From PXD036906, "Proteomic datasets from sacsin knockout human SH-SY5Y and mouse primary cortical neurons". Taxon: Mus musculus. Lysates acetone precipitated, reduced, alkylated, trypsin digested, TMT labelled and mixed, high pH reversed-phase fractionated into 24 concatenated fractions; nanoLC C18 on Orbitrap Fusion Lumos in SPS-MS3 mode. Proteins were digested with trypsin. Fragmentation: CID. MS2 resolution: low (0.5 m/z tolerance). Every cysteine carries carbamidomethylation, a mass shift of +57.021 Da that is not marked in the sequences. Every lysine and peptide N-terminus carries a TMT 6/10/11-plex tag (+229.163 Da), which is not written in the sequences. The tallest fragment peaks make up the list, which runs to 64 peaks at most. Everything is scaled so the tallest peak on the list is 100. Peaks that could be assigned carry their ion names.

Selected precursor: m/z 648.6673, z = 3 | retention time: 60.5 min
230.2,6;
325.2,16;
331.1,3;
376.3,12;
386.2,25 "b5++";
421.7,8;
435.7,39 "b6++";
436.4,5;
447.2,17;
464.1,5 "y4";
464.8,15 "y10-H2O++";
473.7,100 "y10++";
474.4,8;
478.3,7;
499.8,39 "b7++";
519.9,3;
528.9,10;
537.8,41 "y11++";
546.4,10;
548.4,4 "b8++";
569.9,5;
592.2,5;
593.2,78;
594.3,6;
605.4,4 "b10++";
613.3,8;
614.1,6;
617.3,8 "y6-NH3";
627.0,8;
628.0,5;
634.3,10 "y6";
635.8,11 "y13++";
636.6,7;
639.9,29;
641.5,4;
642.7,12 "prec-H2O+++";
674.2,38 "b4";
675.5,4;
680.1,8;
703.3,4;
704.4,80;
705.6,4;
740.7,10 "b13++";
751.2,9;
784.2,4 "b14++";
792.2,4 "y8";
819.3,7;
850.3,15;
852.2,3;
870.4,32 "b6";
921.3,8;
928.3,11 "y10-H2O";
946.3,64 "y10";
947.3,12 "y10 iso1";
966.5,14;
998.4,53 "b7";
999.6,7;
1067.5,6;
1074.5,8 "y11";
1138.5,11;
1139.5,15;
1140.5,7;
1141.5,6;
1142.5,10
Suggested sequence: SVEEPVQPGGTGLSDSR
Confidence: 90%
Other candidates: none
PTMs: only the fixed ones | Elemental formula: C78[13C]4H135N22[15N]O31 | Calculated monoisotopic mass: 1942.9799 Da | Mass error: +0.1 ppm | Species: Mus musculus | Neutral mass: 1942.980 Da